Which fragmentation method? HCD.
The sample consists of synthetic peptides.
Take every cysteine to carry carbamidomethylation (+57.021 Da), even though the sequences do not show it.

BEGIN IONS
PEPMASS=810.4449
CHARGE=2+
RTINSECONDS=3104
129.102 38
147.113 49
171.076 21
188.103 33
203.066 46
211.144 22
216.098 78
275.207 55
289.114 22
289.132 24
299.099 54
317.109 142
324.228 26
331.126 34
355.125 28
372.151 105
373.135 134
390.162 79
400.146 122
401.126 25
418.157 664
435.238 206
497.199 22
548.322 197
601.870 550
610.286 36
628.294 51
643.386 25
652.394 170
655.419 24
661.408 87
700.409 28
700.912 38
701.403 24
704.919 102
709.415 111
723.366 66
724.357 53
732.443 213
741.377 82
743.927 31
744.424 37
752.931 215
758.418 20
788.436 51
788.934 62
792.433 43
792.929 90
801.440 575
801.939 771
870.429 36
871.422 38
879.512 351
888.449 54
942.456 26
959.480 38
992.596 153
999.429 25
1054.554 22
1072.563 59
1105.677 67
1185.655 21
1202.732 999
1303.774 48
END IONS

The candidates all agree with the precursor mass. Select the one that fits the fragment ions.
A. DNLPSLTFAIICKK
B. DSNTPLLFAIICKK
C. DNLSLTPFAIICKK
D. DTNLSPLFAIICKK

DSNTPLLFAIICKK (B).

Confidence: 0.99
Annotation: {"129.102": "y1-H2O", "147.113": "y1", "188.103": "int NT-CO", "203.066": "b2", "211.144": "int PL", "216.098": "int NT", "275.207": "y2", "289.114": "a3", "289.132": "int CK", "299.099": "b3-H2O", "317.109": "b3", "324.228": "int PLL", "390.162": "a4", "400.146": "b4-H2O", "401.126": "b4-NH3", "418.157": "b4", "435.238": "y3", "497.199": "b5-H2O", "548.322": "y4", "601.870": "y10(2+)", "610.286": "b6-H2O", "628.294": "b6", "643.386": "y11-H2O(2+)", "652.394": "y11(2+)", "655.419": "int PLLFAI", "661.408": "y5", "700.409": "y12-H2O(2+)", "700.912": "y12-H2O(2+)+i", "709.415": "y12(2+)", "723.366": "b7-H2O", "724.357": "b7-NH3", "732.443": "y6", "741.377": "b7", "743.927": "y13-H2O(2+)", "744.424": "y13-NH3(2+)", "752.931": "y13(2+)", "801.440": "precursor-H2O(2+)", "801.939": "precursor-NH3(2+)", "870.429": "b8-H2O", "871.422": "b8-NH3", "879.512": "y7", "888.449": "b8", "942.456": "b9-NH3", "959.480": "b9", "992.596": "y8", "1054.554": "b10-H2O", "1072.563": "b10", "1105.677": "y9", "1185.655": "b11", "1202.732": "y10", "1303.774": "y11"}